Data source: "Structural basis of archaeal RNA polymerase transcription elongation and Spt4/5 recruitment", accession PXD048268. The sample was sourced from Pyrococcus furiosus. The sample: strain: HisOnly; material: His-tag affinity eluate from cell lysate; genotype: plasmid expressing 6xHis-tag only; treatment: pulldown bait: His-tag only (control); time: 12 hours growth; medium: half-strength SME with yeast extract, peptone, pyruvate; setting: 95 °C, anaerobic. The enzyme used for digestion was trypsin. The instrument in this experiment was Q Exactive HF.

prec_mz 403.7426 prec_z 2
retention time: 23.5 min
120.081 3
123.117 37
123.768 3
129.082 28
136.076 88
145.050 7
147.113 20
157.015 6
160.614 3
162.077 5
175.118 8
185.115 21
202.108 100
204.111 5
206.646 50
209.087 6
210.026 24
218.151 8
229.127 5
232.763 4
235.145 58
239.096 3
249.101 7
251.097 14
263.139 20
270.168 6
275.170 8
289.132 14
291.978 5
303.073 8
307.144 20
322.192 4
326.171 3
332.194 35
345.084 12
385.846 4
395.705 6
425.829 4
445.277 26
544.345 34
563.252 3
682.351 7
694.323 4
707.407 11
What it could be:
* VYVLGGAK	0.99
Modifications: none; Formula: C38H63N9O10; Calculated monoisotopic mass: 805.4698 Da; Mass error: +1.1 ppm; Cleavages seen: 7 of 7; Protein's organism: Pyrococcus furiosus; Observed mass: 805.471 Da; Order not fixed by the main ion series: none
Peak labels:
136.076  immonium Y
147.113  y1
218.151  y2
235.145  a2
263.139  b2
275.170  y3
332.194  y4
445.277  y5
544.345  y6
707.407  y7